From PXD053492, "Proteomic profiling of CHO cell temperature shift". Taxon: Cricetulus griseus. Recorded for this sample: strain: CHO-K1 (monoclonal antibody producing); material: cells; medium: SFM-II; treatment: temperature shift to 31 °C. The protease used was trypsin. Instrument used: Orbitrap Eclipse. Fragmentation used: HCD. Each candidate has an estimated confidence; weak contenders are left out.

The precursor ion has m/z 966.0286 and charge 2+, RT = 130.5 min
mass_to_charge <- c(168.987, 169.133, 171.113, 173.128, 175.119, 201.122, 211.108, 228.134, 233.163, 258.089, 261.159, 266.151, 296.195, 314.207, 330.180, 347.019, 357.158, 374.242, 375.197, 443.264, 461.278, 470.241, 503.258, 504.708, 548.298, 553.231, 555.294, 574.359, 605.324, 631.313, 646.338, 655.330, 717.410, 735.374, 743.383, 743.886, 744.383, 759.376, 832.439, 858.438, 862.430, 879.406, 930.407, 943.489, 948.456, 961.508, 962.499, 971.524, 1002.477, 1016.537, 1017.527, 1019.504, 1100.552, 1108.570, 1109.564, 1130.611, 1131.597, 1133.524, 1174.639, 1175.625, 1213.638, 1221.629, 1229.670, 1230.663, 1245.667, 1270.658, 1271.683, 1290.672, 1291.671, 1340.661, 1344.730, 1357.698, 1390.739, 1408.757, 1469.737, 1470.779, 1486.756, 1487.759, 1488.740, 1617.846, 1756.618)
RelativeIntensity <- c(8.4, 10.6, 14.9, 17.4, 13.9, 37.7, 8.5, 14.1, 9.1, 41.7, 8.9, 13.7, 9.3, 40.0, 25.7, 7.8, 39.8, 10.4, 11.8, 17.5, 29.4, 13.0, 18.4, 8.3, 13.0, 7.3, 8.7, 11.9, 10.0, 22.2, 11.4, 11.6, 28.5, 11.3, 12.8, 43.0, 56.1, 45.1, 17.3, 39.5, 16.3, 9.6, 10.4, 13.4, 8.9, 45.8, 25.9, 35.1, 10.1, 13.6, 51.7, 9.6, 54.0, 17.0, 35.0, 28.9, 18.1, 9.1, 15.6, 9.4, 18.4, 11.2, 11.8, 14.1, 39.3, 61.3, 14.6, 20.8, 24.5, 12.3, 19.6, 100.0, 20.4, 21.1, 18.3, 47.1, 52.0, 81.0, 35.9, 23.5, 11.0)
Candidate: SLLFLSGLELVQQGAEAR
Probability: 0.99
Competing matches: none in contention
Modifications: none; Chemical formula: C86H143N23O27; Calculated mass: 1930.0524 Da; Precursor mass error: -5.0 ppm; Matched intensity: 36%; Protein: non-specific serine/threonine protein kinase (Tp53rk, A0A8C2MBW2); Protein's organism: Cricetulus griseus; Precursor neutral mass: 1930.043 Da
Ions assigned: 175.12 y1 | 375.20 y3 | 503.26 y5 | 631.31 y6 | 759.38 y7 | 858.44 y8 | 971.52 y9 | 1100.55 y10 | 1213.64 y11 | 1270.66 y12 | 1357.70 y13 | 1470.78 y14 | 1617.85 y15 | 201.12 b2 | 314.21 b3 | 461.28 b4 | 574.36 b5 | 1340.66 y13-NH3 | 296.20 b3-H2O | 443.26 b4-H2O | 173.13 a2 | 374.24 int LLF